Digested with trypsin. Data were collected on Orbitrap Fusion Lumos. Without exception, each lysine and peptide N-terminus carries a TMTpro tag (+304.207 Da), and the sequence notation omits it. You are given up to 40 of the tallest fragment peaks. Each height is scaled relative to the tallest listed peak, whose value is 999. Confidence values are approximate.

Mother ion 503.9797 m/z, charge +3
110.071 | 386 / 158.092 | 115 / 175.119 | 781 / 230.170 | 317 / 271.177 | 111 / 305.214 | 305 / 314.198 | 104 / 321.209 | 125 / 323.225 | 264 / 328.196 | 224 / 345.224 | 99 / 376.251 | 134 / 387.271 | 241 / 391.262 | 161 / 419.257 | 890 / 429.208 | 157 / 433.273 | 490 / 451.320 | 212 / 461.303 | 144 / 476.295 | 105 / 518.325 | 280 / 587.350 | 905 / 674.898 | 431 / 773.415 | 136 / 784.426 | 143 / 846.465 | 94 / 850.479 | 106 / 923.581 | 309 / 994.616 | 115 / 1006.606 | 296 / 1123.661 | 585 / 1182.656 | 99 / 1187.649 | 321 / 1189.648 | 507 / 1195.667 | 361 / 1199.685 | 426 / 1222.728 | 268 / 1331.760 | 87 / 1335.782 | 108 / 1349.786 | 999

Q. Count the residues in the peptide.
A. Residue count: 7.

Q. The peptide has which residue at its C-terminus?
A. Arginine (R)

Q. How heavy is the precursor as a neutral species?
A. By the relation M = (m/z − 1.00728) × 3, M is 1508.917 Da.

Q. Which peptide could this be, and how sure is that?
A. KQEEVLR
ID confidence: 95%

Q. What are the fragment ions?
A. 175.119 (y1+) | 1123.661 (b4+) | 305.214 (intact tag) | 1222.728 (b5+) | 387.271 (y3+) | 773.415 (y6+) | 158.092 (y1-NH3+) | 994.616 (b3+) | 271.177 (y2-NH3+)